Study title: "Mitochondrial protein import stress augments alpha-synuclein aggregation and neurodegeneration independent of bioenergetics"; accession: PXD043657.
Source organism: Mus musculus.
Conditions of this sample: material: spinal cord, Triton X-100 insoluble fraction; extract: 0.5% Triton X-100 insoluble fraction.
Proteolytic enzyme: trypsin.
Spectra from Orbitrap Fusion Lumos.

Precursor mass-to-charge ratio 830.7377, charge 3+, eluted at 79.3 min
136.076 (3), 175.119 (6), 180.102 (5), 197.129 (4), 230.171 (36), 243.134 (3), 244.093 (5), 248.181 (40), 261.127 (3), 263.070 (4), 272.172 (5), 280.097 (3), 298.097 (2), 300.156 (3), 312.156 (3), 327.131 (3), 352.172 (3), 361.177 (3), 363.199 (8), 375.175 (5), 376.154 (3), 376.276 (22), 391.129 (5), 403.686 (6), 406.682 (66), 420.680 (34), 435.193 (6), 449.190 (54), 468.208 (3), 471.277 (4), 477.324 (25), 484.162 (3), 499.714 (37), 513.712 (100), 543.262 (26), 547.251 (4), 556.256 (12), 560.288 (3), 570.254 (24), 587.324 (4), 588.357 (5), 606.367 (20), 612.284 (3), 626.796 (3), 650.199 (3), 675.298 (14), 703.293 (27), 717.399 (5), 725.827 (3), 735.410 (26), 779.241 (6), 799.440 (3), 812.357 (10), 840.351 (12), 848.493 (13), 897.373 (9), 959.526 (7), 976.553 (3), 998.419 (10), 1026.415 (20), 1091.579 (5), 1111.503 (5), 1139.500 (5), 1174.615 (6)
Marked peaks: 376.276 [y1 +K[TMT6plex]]; 477.324 [y2 +T]; 606.367 [y3 +E]; 735.410 [y4 +E]; 848.493 [y5 +L]; 976.553 [y6 +Q]; 1091.579 [y7 +D]; 543.262 [b3 +[TMT6plex]-Q[Ammonia-loss]SD]; 703.293 [b4 +C[Carbamidomethyl]]; 840.351 [b5 +H]; 420.680 [b5++]; 897.373 [b6 +G]; 449.190 [b6++]; 1026.415 [b7 +E]; 513.712 [b7++]; 1139.500 [b8 +I]; 570.254 [b8++]; 626.796 [b9++ +I]; 588.357 [y3-H2O]; 717.399 [y4-H2O]; 959.526 [y6-NH3]; 1174.615 [y8-CH4SO]; 675.298 [a4]; 812.357 [a5]; 998.419 [a7]; 1111.503 [a8]; 243.134 [int. EI]; 244.093 [int. DQ]; 261.127 [int. IM[Oxidation]]; 263.070 [int. M[Oxidation]D]; 298.097 [int. C[Carbamidomethyl]H]; 300.156 [int. GEI]; 376.154 [int. IM[Oxidation]D]; 391.129 [int. M[Oxidation]DQ]; 484.162 [int. C[Carbamidomethyl]HGE]; 230.171 [intact tag]
Candidate sequences:
1. [TMT6plex]-Q[Ammonia-loss]SDC[Carbamidomethyl]HGEIIM[Oxidation]DQLEETK[TMT6plex] (70%)
Measured neutral mass: 2489.191 Da